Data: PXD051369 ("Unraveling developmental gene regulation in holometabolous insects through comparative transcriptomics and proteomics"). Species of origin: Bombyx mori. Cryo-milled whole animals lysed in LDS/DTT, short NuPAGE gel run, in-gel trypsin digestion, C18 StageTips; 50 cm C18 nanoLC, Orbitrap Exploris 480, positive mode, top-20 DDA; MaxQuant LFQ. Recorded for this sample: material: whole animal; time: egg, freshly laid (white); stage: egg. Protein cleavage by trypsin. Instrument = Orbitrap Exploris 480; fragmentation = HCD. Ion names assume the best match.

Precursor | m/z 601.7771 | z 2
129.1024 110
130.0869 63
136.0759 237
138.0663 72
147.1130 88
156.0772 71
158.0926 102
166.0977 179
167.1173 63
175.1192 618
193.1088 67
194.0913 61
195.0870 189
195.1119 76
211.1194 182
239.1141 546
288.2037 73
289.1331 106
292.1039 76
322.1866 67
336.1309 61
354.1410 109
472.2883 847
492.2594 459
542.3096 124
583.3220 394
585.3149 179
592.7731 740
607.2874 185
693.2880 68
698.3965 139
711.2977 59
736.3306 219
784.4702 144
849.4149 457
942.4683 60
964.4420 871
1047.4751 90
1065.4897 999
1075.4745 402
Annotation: y1 +R 175.12; y4 +SVM 492.26; y5 +D 607.29; y6 +E 736.33; y7 +L 849.41; y8 +D 964.44; y9 +T 1065.49; b2 +HT 239.11; b3 +D 354.14; b6 +LED 711.30; y1-NH3 158.09; y2-NH3 289.13; y9-H2O 1047.48; b3-H2O 336.13; b6-H2O 693.29; a2 211.12; precursor-H2O++ 592.77
Suggested sequence: HTDLEDSVMR
Reliability: firm
Mass error: -0.1 ppm | Explained intensity: 61% | From protein: Tetraspanin (693101, Q2F5V7) | Protein's organism: Bombyx mori | Observed mass: 1201.540 Da | Order taken from the database: S7-M9